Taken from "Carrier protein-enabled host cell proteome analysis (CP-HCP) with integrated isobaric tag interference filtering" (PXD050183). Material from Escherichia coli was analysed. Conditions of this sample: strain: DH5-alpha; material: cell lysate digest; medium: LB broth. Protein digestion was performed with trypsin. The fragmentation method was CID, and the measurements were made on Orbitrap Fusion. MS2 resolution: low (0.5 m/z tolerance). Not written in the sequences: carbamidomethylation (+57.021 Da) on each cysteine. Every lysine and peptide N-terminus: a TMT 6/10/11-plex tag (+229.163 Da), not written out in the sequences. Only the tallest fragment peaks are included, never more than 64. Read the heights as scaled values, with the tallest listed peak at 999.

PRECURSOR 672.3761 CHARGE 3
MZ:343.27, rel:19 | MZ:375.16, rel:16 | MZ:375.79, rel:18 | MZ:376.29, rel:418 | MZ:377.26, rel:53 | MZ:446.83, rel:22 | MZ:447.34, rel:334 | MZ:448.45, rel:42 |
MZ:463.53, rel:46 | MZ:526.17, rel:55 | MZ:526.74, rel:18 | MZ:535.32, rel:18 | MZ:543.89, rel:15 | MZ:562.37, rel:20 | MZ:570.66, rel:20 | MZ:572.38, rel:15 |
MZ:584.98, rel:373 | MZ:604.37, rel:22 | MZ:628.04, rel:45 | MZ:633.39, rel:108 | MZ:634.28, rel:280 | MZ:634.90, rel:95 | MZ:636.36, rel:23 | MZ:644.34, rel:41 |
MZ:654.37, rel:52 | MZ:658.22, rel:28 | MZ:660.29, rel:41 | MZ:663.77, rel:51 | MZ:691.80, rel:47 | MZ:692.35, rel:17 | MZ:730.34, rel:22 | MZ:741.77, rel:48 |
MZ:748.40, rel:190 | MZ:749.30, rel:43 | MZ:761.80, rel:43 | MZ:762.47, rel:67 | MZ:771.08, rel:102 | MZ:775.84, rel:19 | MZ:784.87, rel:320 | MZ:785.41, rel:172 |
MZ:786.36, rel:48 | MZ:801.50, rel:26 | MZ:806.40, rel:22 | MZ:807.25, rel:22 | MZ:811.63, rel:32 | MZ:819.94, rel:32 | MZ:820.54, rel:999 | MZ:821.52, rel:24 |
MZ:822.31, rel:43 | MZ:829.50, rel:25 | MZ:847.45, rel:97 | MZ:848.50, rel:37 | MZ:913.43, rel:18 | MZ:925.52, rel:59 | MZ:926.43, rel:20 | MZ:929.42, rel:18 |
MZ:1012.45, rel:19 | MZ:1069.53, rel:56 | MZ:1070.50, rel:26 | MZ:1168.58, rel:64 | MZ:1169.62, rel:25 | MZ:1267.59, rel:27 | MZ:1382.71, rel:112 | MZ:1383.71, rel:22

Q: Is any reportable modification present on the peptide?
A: No reportable modification.

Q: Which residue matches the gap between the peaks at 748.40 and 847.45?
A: Observed 99.05, residue mass 99.07, matched to valine (V).

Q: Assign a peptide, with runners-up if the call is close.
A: IGGFSAYSGVVDWAK (near certain, 99%)

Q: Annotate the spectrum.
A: 343.27 [b1], 376.29 [y1], 377.26 [y1 M+1], 447.34 [y2], 448.45 [y2 M+1], 584.98 [b10++], 604.37 [b4], 633.39 [y3], 634.28 [b11++], 691.80 [b12++], 730.34 [y4-H2O], 748.40 [y4], 749.30 [y4 M+1], 762.47 [b6], 771.08 [y12-H2O++], 784.87 [b13++], 820.54 [b14++], 829.50 [y5-H2O], 847.45 [y5], 848.50 [y5 M+1], 925.52 [b7], 926.43 [b7 M+1], 1012.45 [b8], 1069.53 [b9], 1070.50 [b9 M+1], 1168.58 [b10], 1169.62 [b10 M+1], 1267.59 [b11], 1382.71 [b12], 1383.71 [b12 M+1]